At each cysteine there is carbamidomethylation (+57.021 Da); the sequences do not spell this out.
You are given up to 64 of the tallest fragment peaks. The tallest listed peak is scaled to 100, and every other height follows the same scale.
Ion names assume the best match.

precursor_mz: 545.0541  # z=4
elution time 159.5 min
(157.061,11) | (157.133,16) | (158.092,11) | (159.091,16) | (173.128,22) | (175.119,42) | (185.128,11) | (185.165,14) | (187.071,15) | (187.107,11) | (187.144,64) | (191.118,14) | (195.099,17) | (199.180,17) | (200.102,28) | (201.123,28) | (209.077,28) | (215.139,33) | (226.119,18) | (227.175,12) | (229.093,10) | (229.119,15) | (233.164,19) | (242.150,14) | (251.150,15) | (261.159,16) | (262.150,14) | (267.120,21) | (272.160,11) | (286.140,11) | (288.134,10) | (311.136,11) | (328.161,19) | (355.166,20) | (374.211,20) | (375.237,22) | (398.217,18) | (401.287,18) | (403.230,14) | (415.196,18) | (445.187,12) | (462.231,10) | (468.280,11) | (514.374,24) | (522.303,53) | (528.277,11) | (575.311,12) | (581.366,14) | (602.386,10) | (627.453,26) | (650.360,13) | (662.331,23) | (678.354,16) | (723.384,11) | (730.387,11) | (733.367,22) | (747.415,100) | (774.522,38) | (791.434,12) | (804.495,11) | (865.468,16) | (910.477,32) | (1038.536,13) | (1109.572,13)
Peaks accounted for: [(175.119, "y1 +R"), (262.150, "y2 +S"), (375.237, "y3 +I"), (522.303, "y4 +F"), (650.360, "y5 +Q"), (747.415, "y6 +P"), (374.211, "y6^2+"), (910.477, "y7 +Y"), (1038.536, "y8 +Q"), (1109.572, "y9 +A"), (215.139, "b2 +TL"), (158.092, "y1-NH3"), (730.387, "y6-NH3"), (468.280, "b5-H2O"), (581.366, "b6-H2O"), (187.144, "a2"), (272.160, "int(LTG)"), (328.161, "int(QAQ)")]
Ranking:
#1 TLLTGLLDLQAQYPQFISR	almost certain
Modified residues: none
Calculated mass: 2176.1892 Da
Protein match: 4-aminobutyrate aminotransferase, mitochondrial (Abat, P61922)
Location: 414-432
Precursor neutral mass: 2176.187 Da
Order not shown by the fragments: T1-L2, L3-Q10

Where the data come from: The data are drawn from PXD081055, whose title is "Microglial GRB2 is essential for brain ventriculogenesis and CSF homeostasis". Species: Mus musculus. Conditions of this sample: material: whole brain; genotype: wild type (Grb2 fl/fl control). Cleavage enzyme: trypsin. Measured on Q Exactive Plus (HCD).